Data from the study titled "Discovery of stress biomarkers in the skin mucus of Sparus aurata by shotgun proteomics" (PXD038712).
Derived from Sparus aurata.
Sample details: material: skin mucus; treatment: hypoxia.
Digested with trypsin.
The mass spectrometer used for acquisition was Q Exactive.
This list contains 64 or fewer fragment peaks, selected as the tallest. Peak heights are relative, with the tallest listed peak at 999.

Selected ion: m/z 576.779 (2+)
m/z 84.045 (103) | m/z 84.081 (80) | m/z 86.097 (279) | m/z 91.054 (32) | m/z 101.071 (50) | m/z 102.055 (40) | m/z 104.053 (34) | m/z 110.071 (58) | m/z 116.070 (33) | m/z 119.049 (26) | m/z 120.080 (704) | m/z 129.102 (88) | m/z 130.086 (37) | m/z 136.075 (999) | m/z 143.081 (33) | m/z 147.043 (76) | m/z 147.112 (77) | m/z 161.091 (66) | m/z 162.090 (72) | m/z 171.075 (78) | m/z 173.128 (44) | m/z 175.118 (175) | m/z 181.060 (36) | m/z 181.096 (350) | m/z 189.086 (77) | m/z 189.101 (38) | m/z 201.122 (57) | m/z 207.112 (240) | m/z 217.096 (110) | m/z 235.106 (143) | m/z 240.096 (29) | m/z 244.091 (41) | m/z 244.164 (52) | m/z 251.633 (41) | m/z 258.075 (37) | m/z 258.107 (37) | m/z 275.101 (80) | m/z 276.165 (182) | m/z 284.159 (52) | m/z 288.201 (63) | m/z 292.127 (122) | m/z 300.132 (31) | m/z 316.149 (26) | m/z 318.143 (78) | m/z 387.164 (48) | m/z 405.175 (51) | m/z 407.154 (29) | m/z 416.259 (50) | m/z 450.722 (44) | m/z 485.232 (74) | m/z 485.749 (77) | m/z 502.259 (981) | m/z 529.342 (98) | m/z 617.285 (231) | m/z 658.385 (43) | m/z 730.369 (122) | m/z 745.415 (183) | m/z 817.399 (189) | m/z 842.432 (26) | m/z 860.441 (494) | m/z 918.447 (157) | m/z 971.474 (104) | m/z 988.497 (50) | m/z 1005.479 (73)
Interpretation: FSTSIDPETR
How sure: 99%
PTMs: none; Chemical formula: C49H77N13O19; Bond coverage: 8 of 9; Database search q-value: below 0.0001; Species: Sparus aurata; Neutral mass: 1151.543 Da; Order not shown by the fragments: P7-E8
Peak annotations:
mz,ion
84.045,imm(E-H2O)
86.097,imm(L/I)
102.055,imm(E)
120.080,imm(F)
161.091,int. ST-CO
171.075,int. ST-H2O
173.128,int. SI-CO
175.118,y1
189.086,int. ST
201.122,int. SI
207.112,a2
217.096,b2-H2O
235.106,b2
276.165,y2
316.149,int. SID
318.143,b3-H2O
405.175,b4-H2O
450.722,y8-H2O(2+)
485.232,y4-NH3
502.259,y4
617.285,y5
730.369,y6
817.399,y7
918.447,y8
1005.479,y9
Another precursor seems to contribute: YQDSELQLR (2+), giving y2 288.201, b2 292.127, b3 407.154, y3 416.259, y4 529.342, y5 658.385, y6 745.415, y7 860.441, y8 988.497